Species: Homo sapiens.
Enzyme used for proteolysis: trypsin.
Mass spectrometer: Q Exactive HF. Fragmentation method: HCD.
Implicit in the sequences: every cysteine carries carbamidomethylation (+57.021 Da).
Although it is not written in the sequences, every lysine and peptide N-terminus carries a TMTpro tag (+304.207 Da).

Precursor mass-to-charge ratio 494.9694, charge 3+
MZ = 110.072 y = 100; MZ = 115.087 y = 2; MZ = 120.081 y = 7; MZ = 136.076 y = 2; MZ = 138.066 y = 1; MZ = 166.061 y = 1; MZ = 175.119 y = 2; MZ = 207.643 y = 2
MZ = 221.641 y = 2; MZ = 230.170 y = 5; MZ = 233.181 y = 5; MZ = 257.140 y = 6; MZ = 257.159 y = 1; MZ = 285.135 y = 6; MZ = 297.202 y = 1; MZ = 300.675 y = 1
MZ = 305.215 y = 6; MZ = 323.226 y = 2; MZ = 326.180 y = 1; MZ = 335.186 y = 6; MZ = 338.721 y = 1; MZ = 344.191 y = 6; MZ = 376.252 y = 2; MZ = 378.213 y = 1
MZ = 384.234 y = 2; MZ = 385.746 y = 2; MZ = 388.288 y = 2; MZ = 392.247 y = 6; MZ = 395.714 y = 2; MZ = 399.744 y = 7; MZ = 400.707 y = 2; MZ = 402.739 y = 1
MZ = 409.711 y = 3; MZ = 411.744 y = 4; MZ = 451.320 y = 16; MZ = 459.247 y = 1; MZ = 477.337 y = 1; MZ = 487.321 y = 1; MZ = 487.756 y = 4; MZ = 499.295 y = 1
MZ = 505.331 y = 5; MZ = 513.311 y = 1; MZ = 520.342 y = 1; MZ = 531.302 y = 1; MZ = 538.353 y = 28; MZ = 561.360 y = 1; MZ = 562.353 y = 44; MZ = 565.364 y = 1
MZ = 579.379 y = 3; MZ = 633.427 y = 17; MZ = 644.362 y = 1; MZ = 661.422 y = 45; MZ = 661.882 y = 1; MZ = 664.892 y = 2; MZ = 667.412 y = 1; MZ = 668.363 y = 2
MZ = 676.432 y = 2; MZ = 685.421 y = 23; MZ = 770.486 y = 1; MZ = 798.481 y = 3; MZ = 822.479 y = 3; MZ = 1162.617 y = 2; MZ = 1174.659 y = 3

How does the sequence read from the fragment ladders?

Precursor record: m/z 494.9694 | charge 3+ | neutral mass 1481.886 Da.

With water plus a proton (19.018) as the starting point, the y ladder from the C-terminus reads:
y1 451.320: +432.302 = K(+304.21)
y2 538.353: +87.033 = S
y3 685.421: +147.068 = F
y4 822.479: +137.058 = H
Beyond the last y ion, up to the whole peptide (MH+): 660.41 = a gap (residues unknown)

b ladder (N-terminus first), start = proton (1.007):
b1 392.247: +391.240 = S with the terminal +304.21
b2 505.331: +113.084 = L/I
b3 562.353: +57.022 = G
b4 661.422: +99.069 = V
b5 798.481: +137.059 = H
From the final b ion to the whole peptide (MH+ minus water): 666.40 = a gap (residues unknown)

SLGVHFSK is the matched peptide, and its calculated mass is 1481.885 Da. Note that the steps do not separate L from I.

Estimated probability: 0.99
Labelled peaks:
immonium H: 110.072
immonium F: 120.081
internal-HF-CO: 257.140
internal-HF: 285.135
cleaved tag: 305.215
b(1): 392.247
b(5)^2: 399.744
y(4)-H2O^2: 402.739
y(4)^2: 411.744
y(1): 451.320
a(2): 477.337
b(2)-H2O: 487.321
b(2): 505.331
y(2)-H2O: 520.342
y(2): 538.353
b(3): 562.353
a(4): 633.427
b(4): 661.422
y(3)-H2O: 667.412
y(3): 685.421
a(5): 770.486
b(5): 798.481
y(4): 822.479